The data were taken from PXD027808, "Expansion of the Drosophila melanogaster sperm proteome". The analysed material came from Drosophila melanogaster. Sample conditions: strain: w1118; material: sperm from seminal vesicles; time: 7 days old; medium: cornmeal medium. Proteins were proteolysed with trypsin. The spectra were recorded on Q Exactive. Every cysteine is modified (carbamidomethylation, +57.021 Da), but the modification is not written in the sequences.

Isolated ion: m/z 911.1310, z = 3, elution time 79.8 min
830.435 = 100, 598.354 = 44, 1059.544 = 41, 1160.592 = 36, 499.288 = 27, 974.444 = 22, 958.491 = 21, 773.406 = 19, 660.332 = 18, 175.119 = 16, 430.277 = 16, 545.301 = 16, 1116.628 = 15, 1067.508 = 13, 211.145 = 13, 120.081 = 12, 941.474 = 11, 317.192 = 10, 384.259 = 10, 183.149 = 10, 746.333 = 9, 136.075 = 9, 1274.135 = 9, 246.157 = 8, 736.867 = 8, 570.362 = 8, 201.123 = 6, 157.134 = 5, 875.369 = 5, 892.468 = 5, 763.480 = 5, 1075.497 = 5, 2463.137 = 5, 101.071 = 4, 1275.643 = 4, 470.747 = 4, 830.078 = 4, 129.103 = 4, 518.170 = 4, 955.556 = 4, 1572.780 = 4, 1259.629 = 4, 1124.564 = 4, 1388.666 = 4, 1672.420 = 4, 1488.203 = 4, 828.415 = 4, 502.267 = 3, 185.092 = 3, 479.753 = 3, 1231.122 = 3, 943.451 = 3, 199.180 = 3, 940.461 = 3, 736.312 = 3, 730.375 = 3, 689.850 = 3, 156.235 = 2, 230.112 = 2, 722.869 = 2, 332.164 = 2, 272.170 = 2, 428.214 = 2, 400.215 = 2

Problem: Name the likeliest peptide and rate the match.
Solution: VDKGVVPLFGSEDEVTTQGLDDLAAR
Certainty: confident
Not ruled out: none in contention

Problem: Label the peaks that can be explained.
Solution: 101.071 -> Imm-Q | 120.081 -> Imm-F | 175.119 -> y1 | 183.149 -> internal-PL-CO | 201.123 -> internal-VT | 211.145 -> internal-PL | 230.112 -> internal-TQ | 246.157 -> y2 | 317.192 -> y3 | 384.259 -> internal-KGVV | 400.215 -> b4 | 430.277 -> y4 | 470.747 -> y9-H2O^2+ | 479.753 -> y9^2+ | 499.288 -> b5 | 502.267 -> internal-PLFGS | 545.301 -> y5 | 570.362 -> a6 | 598.354 -> b6 | 660.332 -> y6 | 736.867 -> b14^2+ | 773.406 -> y7 | 828.415 -> b16-NH3^2+ | 830.435 -> y8 | 941.474 -> y9-NH3 | 955.556 -> b9 | 958.491 -> y9 | 1059.544 -> y10 | 1067.508 -> y20^2+ | 1160.592 -> y11

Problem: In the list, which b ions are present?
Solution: b4, b5, b6, b9 and b14.

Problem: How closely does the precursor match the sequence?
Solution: The calculated m/z comes out at 911.1310, for an error of 0.0 ppm.

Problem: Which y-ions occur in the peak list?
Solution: y1, y2, y3, y4, y5, y6, y7, y8, y9, y10, y11 and y20.

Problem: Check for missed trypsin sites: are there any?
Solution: 1 (after K3).